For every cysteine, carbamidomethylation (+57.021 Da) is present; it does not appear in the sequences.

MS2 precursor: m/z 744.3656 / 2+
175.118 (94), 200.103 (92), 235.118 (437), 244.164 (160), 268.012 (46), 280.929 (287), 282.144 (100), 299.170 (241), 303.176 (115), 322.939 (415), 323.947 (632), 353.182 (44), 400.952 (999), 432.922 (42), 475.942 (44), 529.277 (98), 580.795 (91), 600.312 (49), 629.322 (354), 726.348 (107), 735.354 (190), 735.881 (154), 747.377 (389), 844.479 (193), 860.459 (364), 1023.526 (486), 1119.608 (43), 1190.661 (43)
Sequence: ETPHYIFAPEQR
Posterior probability: 99%
Modified residues: none; Calculated mass: 1486.7205 Da; From protein: Glucose-6-phosphate 1-dehydrogenase (zwfA, Q88P31); Location: 352-363; Protein's organism: Pseudomonas putida; Precursor neutral mass: 1486.717 Da; Stretches of unproven order: E1-T2, P9-E10
Assignments: 175.118 (y1); 303.176 (y2); 529.277 (y4); 580.795 (y9 2+); 600.312 (y5); 629.322 (y10 2+); 735.354 (parent-H2O 2+); 747.377 (y6); 860.459 (y7); 1023.526 (y8)

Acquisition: Material from Pseudomonas putida KT2440 was analysed. Cleavage enzyme: trypsin. Mass spectrometer: LTQ Orbitrap XL.